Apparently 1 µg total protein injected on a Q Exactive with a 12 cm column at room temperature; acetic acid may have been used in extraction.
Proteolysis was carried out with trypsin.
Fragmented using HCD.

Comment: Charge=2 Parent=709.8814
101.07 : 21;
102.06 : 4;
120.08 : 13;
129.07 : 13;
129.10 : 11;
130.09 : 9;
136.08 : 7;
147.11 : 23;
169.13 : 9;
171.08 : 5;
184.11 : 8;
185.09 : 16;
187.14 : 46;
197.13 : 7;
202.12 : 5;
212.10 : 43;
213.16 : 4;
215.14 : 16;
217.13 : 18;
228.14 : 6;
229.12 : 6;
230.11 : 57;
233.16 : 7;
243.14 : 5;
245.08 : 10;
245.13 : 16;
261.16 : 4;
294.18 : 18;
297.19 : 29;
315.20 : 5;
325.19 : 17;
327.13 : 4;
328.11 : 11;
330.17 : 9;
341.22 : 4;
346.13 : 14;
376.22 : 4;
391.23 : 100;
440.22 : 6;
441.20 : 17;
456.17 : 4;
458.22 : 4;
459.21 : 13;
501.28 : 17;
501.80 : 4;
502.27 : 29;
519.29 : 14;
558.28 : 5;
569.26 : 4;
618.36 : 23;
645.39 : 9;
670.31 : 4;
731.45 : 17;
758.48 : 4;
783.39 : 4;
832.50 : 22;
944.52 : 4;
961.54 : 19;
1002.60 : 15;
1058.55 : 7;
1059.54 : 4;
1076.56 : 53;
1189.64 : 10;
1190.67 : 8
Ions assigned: 101.07 is a2; 102.06 is E immonium; 120.08 is F immonium; 129.07 is b2; 129.10 is y1-18; 130.09 is y1-17; 147.11 is y1; 187.14 is TI-28 internal; 197.13 is TI-18 internal; 202.12 is a3; 212.10 is b3-18; 213.16 is IV internal; 215.14 is TI internal; 217.13 is PF-28 internal; 228.14 is VQ internal; 229.12 is ID internal; 230.11 is b3; 245.08 is DE internal; 245.13 is PF internal; 294.18 is y2; 325.19 is b4-18; 328.11 is DET-18 internal; 330.17 is TID internal; 341.22 is IVQ internal; 346.13 is DET internal; 391.23 is y3; 440.22 is b5-18; 458.22 is b5; 459.21 is TIDE internal; 501.28 is y4-18; 502.27 is y4-17; 519.29 is y4; 569.26 is b6-18; 618.36 is y5; 670.31 is b7-18; 731.45 is y6; 783.39 is b8-18; 832.50 is y7; 961.54 is y8; 1058.55 is y9-18; 1059.54 is y9-17; 1076.56 is y9; 1189.64 is y10
Top candidate: GATIDETIVQPFK [confident, 99%]
Calculated monoisotopic mass: 1417.7453 Da
Explained intensity: 81%
Order taken from the database: G1-A2